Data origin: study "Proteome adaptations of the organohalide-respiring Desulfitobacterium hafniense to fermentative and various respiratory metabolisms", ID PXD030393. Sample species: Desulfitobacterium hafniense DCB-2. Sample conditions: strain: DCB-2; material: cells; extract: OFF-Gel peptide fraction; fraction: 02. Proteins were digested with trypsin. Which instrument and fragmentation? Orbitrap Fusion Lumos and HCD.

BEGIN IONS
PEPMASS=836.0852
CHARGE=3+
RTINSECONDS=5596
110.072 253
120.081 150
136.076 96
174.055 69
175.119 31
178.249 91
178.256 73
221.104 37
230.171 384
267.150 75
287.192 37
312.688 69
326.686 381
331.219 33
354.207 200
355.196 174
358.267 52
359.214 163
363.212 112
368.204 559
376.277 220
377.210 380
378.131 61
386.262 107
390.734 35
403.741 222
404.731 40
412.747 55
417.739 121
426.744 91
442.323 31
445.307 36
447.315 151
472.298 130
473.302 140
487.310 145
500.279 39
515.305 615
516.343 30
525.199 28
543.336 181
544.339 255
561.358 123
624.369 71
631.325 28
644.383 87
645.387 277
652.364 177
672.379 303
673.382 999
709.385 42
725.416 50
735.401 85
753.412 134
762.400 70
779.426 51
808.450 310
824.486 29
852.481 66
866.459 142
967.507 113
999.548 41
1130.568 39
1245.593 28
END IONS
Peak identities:
ion	m/z
imm. H	110.07
imm. F	120.08
imm. Y	136.08
intact tag	230.17
b(1)	287.19
b(4)^2	326.69
a(2)	358.27
b(5)-18^2	368.20
y(1)	376.28
b(5)^2	377.21
internal FDD	378.13
b(2)	386.26
b(6)-18^2	417.74
b(6)^2	426.74
y(2)	447.32
a(3)	487.31
b(7)^2	500.28
b(3)	515.31
internal FFDD	525.20
y(3)	561.36
a(4)	624.37
b(9)^2	631.33
b(4)	652.36
a(5)	725.42
b(5)-18	735.40
b(5)	753.41
y(4)-17	762.40
y(4)	779.43
a(6)	824.49
b(6)	852.48
y(5)	866.46
y(6)	967.51
b(7)	999.55
y(7)	1130.57
y(8)	1245.59
Suggested sequence: [TMT6plex]-GVEHTVFFDDYTSW[Dioxidation]NAK[TMT6plex]
Match probability: 90%
Molecular formula: C109[13C]8H166N24[15N]2O35; Calculated mass: 2505.2218 Da; Mass error: +4.8 ppm; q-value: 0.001; Precursor neutral mass: 2505.234 Da